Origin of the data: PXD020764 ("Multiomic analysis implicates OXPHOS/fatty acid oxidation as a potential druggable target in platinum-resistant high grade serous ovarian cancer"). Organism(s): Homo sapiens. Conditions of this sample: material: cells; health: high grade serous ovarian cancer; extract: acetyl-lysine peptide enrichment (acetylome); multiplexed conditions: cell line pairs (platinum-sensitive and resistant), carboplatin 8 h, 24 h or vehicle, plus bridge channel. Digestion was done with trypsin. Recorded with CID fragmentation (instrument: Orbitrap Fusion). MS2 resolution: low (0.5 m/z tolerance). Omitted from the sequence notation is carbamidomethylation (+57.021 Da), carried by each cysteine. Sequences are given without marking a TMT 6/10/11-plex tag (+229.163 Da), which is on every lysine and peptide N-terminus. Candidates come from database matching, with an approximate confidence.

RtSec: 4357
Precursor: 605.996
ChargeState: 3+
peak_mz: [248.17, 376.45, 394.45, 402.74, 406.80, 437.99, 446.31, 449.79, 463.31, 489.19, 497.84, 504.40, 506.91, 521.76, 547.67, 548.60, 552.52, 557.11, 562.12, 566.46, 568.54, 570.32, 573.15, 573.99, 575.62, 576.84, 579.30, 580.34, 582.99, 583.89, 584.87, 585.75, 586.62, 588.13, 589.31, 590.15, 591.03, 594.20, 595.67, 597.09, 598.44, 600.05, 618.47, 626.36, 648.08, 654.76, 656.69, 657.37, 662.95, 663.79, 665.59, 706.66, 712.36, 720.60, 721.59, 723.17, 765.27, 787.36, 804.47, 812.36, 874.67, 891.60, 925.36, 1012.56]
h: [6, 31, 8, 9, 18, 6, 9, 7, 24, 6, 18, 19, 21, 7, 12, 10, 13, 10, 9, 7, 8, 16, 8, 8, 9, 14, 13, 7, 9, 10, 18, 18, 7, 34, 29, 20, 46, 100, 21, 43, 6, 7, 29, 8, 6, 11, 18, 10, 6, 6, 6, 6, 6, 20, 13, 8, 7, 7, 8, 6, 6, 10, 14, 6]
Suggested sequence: HQMWLSWNQK
How sure: 0.99
From protein: Perilipin-3 (PLIN3, O60664)
Position in protein: 298-307
Observed mass: 1814.966 Da
Peak assignments: 376.45 [y1], 504.40 [y2], 618.47 [y3], 804.47 [y4], 891.60 [y5], 446.31 [y5²⁺], 248.17 [b2²⁺], 626.36 [b3], 812.36 [b4], 406.80 [b4²⁺], 925.36 [b5], 463.31 [b5²⁺], 1012.56 [b6], 506.91 [b6²⁺], 497.84 [b6-H2O²⁺], 591.03 [b7-H2O²⁺], 598.44 [a3]